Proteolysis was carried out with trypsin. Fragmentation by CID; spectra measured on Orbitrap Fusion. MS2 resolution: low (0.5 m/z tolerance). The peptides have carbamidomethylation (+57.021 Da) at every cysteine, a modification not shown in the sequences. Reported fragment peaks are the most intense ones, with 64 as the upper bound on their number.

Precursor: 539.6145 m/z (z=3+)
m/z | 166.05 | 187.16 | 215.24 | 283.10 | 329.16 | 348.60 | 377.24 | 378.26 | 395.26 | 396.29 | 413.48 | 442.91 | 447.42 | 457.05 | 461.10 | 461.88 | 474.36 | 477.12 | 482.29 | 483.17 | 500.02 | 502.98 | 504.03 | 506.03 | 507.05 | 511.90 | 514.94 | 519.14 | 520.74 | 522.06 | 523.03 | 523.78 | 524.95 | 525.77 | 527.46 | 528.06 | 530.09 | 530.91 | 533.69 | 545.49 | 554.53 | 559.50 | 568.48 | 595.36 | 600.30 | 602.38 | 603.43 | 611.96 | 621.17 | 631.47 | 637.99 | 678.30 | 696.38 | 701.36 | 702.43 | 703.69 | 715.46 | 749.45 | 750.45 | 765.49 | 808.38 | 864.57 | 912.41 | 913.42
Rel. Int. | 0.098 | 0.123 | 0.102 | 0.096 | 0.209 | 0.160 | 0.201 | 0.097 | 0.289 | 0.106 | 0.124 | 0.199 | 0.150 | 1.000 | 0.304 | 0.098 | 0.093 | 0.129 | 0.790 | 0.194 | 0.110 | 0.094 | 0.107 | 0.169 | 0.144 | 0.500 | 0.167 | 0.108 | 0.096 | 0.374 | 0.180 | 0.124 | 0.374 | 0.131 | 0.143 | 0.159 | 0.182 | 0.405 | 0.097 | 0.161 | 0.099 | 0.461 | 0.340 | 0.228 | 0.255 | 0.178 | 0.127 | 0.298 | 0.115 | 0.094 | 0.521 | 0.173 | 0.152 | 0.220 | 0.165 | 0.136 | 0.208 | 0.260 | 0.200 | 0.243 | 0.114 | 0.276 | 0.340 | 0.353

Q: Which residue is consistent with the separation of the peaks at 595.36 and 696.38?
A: Subtraction gives 101.02, which matches the residue mass of threonine (T) (101.05).

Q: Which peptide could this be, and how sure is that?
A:
- YRPFDELTLSYGR: very high

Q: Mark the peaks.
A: 482.29 y4+, 511.90 b8++, 559.50 b9-H2O++, 568.48 b9++, 611.96 b10++, 395.26 y3+, 595.36 y5+, 377.24 y3-H2O+, 483.17 y4+ M+1, 696.38 y6+, 527.46 y9++, 808.38 b6+, 396.29 y3+ M+1